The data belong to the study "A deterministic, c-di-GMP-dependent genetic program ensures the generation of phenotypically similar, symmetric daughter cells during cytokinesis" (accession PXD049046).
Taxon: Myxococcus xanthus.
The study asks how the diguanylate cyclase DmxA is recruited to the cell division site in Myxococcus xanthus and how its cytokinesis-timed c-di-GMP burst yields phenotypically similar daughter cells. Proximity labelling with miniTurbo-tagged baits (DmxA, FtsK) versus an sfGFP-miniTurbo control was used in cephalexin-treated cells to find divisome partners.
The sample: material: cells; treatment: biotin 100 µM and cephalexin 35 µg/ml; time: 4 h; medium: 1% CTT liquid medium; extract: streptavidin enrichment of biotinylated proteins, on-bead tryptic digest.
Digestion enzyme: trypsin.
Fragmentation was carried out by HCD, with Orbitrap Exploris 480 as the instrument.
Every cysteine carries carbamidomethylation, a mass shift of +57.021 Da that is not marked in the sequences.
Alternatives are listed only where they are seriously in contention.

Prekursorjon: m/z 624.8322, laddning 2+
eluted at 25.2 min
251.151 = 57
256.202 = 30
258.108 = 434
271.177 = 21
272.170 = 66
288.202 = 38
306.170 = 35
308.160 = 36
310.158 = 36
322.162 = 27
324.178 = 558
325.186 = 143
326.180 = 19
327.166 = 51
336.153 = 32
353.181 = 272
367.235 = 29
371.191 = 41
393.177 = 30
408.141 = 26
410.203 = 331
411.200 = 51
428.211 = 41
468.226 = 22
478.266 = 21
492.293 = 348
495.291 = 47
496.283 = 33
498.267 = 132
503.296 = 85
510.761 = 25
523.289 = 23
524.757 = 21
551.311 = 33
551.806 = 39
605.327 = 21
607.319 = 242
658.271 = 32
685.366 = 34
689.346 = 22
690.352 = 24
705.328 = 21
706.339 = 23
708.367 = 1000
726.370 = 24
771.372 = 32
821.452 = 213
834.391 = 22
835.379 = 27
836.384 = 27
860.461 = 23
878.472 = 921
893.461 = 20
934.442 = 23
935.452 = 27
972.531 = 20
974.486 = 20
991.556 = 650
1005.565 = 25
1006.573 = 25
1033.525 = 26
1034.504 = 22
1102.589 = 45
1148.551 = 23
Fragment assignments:
| m/z | ion |
|---|---|
| 288.202 | y2 +IR |
| 492.293 | y4 +GF |
| 607.319 | y5 +D |
| 708.367 | y6 +T |
| 821.452 | y7 +I |
| 878.472 | y8 +G |
| 991.556 | y9 +L |
| 496.283 | y9²⁺ |
| 258.108 | b2 +EQ |
| 371.191 | b3 +L |
| 428.211 | b4 +G |
| 271.177 | y2-NH3 |
| 690.352 | y6-H2O |
| 860.461 | y8-H2O |
| 1102.589 | y10-NH3 |
| 551.311 | y10-H2O²⁺ |
| 353.181 | b3-H2O |
| 410.203 | b4-H2O |
| 523.289 | b5-H2O |
Candidate: EQLGITDGFIR
Posterior probability: 99%
Formula: C55H89N15O18
Calculated monoisotopic mass: 1247.6510 Da
Matched intensity: 69%
Backbone bonds with an ion: 7 of 10
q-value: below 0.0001
Measured neutral mass: 1247.650 Da
Residues whose order the peaks leave open: E1-Q2, G8-F9, I10-R11